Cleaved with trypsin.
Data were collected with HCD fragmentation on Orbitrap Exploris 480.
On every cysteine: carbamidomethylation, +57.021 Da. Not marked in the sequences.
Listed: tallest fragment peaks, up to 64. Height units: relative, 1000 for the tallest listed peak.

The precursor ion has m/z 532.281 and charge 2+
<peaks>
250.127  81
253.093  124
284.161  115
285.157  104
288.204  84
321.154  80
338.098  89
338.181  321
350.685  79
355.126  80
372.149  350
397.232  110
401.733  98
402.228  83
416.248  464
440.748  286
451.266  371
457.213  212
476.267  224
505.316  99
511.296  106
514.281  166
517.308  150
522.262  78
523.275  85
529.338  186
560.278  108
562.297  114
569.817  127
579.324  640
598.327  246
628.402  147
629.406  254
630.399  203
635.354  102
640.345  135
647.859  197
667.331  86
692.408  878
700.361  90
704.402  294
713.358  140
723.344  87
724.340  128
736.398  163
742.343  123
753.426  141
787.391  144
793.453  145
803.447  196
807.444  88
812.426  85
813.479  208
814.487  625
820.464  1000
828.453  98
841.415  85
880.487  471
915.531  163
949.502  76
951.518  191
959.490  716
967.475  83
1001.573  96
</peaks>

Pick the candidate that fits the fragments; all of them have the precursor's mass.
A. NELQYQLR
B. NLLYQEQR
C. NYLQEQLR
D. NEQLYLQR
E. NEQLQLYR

E
Matched ions (b and y): 4 for A, 3 for B, 2 for C, 5 for D and 7 for E.

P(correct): 99%
Fragment assignments:
m/z 321.154: y2-NH3
m/z 338.181: y2
m/z 355.126: b3-NH3
m/z 372.149: b3
m/z 402.228: y6-NH3(2+)
m/z 451.266: y3
m/z 523.275: precursor-H2O(2+)
m/z 562.297: y4-NH3
m/z 579.324: y4
m/z 692.408: y5
m/z 820.464: y6
m/z 949.502: y7
Probable co-eluting peptide: LASYLDKVR/2 at m/z 532.81, with y4 517.308, y6 793.453, y7 880.487, y8 951.518